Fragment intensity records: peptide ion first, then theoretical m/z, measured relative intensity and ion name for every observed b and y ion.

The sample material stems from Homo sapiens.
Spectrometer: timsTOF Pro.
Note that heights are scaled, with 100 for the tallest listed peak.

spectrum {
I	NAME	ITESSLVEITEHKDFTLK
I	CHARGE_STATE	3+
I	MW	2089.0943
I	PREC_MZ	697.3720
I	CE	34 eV
n;Ion m/z;relative abundance;ion
1;215.139;27;b(2)
2;361.245;36;y(3)
3;376.221;44;y(6)++
4;431.214;31;b(4)
5;444.751;32;y(7)++
6;508.313;31;y(4)
7;518.246;33;b(5)
8;559.796;29;y(9)++
9;616.338;50;y(10)++
10;623.340;64;y(5)
11;631.330;41;b(6)
12;670.341;44;b(12)++
13;680.859;37;y(11)++
14;730.393;43;y(12)++
15;730.398;98;b(7)
16;751.435;26;y(6)
17;786.935;40;y(13)++
18;830.451;40;y(14)++
19;859.441;23;b(8)
20;873.967;63;y(15)++
21;888.494;12;y(7)
22;915.960;10;b(16)++
23;938.489;100;y(16)++
24;989.012;44;y(17)++
25;1017.536;37;y(8)
26;1118.584;28;y(9)
27;1231.668;56;y(10)
28;1360.711;11;y(11)
}

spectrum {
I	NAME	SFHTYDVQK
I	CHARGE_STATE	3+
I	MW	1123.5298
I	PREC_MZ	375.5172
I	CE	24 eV
n;Ion m/z;relative abundance;ion
1;275.171;100;y(2)
2;372.167;72;b(3)
3;374.240;62;y(3)
4;376.156;84;b(6)++
5;473.214;24;b(4)
6;489.267;67;y(4)
7;652.330;88;y(5)
8;751.305;57;b(6)
9;753.378;11;y(6)
}

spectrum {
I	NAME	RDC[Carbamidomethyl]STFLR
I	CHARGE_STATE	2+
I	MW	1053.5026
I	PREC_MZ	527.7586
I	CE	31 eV
n;Ion m/z;relative abundance;ion
1;272.135;78;b(2)
2;288.203;76;y(2)
3;432.166;19;b(3)
4;435.271;65;y(3)
5;519.198;100;b(4)
6;536.319;30;y(4)
7;620.246;51;b(5)
8;623.351;81;y(5)
9;767.314;90;b(6)
10;783.382;58;y(6)
11;880.398;32;b(7)
12;898.409;71;y(7)
}

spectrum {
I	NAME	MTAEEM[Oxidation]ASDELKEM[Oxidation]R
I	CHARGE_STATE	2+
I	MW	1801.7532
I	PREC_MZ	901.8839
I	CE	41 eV
n;Ion m/z;relative abundance;ion
1;433.175;69;b(4)
2;451.197;100;y(3)
3;709.253;75;b(6)
4;1023.478;73;y(8)
5;1094.515;83;y(9)
}

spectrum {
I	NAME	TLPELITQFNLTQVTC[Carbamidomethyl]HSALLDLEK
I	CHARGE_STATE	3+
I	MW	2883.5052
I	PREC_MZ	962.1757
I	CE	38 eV
n;Ion m/z;relative abundance;ion
1;389.239;67;y(3)
2;441.234;30;b(4)
3;504.266;56;y(4)
4;513.285;30;y(9)++
5;554.318;100;b(5)
6;617.350;51;y(5)
7;643.824;70;y(11)++
8;667.403;39;b(6)
9;730.435;39;y(6)
10;768.450;28;b(7)
11;807.911;55;y(14)++
12;888.504;19;y(8)
13;896.509;36;b(8)
14;921.475;57;y(16)++
15;995.009;35;y(17)++
16;1059.038;43;y(18)++
17;1109.562;47;y(19)++
18;1157.620;33;b(10)
19;1166.104;39;y(20)++
20;1185.593;17;y(10)
21;1191.130;58;b(21)++
22;1222.646;39;y(21)++
23;1287.168;46;y(22)++
24;1335.694;21;y(23)++
25;1371.752;40;b(12)
26;1513.768;13;y(13)
27;1614.816;8;y(14)
}

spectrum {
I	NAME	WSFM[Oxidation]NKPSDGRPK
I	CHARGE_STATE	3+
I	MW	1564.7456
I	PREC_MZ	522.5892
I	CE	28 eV
n;Ion m/z;relative abundance;ion
1;244.166;15;y(2)
2;378.704;57;y(7)++
3;400.267;20;y(3)
4;442.751;14;y(8)++
5;457.288;35;y(4)
6;499.773;15;y(9)++
7;555.240;13;b(9)++
8;568.222;13;b(4)
9;572.315;21;y(5)
10;573.290;15;y(10)++
11;646.824;59;y(11)++
12;659.347;27;y(6)
13;690.340;27;y(12)++
14;710.327;13;b(12)++
15;756.400;100;y(7)
16;810.360;26;b(6)
17;884.495;14;y(8)
18;998.538;12;y(9)
}

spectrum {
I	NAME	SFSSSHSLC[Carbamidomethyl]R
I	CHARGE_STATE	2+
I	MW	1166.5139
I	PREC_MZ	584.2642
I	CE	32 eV
n;Ion m/z;relative abundance;ion
1;235.108;66;b(2)
2;335.150;50;y(2)
3;448.234;40;y(3)
4;535.266;30;y(4)
5;672.325;81;y(5)
6;759.357;100;y(6)
7;846.389;35;y(7)
8;933.421;58;y(8)
}

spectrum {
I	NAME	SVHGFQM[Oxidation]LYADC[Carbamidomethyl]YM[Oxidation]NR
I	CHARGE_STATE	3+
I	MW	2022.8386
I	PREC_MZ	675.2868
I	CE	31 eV
n;Ion m/z;relative abundance;ion
1;380.149;71;y(5)++
2;381.188;42;b(4)
3;402.179;83;b(7)++
4;436.197;60;y(3)
5;437.663;73;y(6)++
6;458.721;87;b(8)++
7;528.257;42;b(5)
8;540.253;99;b(9)++
9;599.261;79;y(4)
10;656.315;58;b(6)
11;684.773;65;y(10)++
12;759.291;53;y(5)
13;803.350;65;b(7)
14;874.318;95;y(6)
15;916.435;100;b(8)
16;945.355;85;y(7)
17;1079.498;54;b(9)
18;1108.419;13;y(8)
19;1265.562;15;b(11)
}